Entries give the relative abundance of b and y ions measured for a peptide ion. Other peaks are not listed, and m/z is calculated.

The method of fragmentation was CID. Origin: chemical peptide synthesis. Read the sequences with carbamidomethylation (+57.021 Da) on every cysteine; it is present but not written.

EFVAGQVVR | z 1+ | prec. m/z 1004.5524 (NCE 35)
- 875.510 = 1.000 = y8
- 830.441 = 0.030 = b8
- 731.372 = 0.140 = b7
- 728.441 = 0.040 = y7
- 632.304 = 0.100 = b6
- 629.373 = 0.060 = y6
- 558.336 = 0.080 = y5
- 504.245 = 0.030 = b5
- 501.314 = 0.040 = y4
- 447.224 = 0.030 = b4
- 376.187 = 0.060 = b3

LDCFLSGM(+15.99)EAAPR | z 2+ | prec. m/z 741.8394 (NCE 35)
- 1308.560 = 0.030 = b12
- 1211.507 = 0.960 = b11
- 1140.470 = 0.590 = b10
- 1094.530 = 0.170 = y10
- 1069.433 = 0.090 = b9
- 947.461 = 0.350 = y9
- 940.390 = 0.070 = b8
- 834.377 = 1.000 = y8
- 793.355 = 0.040 = b7
- 747.345 = 0.080 = y7
- 690.324 = 0.110 = y6
- 685.297 = 0.050 = y12^2
- 649.301 = 0.450 = b5
- 627.784 = 0.350 = y11^2
- 547.769 = 0.070 = y10^2
- 543.289 = 0.140 = y5
- 536.217 = 0.170 = b4
- 474.234 = 0.010 = y9^2
- 414.246 = 0.100 = y4
- 389.149 = 0.100 = b3
- 343.209 = 0.470 = y3
- 272.172 = 0.560 = y2

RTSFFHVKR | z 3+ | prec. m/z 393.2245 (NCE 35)
- 875.452 = 0.048 = b7
- 776.384 = 0.065 = b6
- 686.410 = 0.048 = y5
- 639.325 = 0.984 = b5
- 539.341 = 0.484 = y4
- 511.283 = 0.129 = y8^2
- 502.277 = 0.274 = b8^2
- 492.257 = 0.516 = b4
- 460.759 = 0.065 = y7^2
- 438.230 = 0.210 = b7^2
- 417.243 = 0.048 = y6^2
- 402.282 = 1.000 = y3
- 345.188 = 0.113 = b3
- 343.708 = 0.226 = y5^2
- 320.166 = 0.016 = b5^2
- 303.214 = 0.548 = y2
- 270.174 = 0.677 = y4^2
- 258.156 = 0.016 = b2
- 201.645 = 0.048 = y3^2
- 175.119 = 0.548 = y1
- 129.582 = 0.081 = b2^2

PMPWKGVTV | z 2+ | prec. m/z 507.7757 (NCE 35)
- 796.417 = 0.020 = b7
- 786.451 = 1.000 = y7
- 689.398 = 0.010 = y6
- 640.328 = 0.020 = b5
- 459.249 = 0.040 = y8^2
- 449.236 = 0.070 = b8^2
- 393.729 = 0.300 = y7^2
- 229.101 = 0.250 = b2
- 219.134 = 0.020 = y2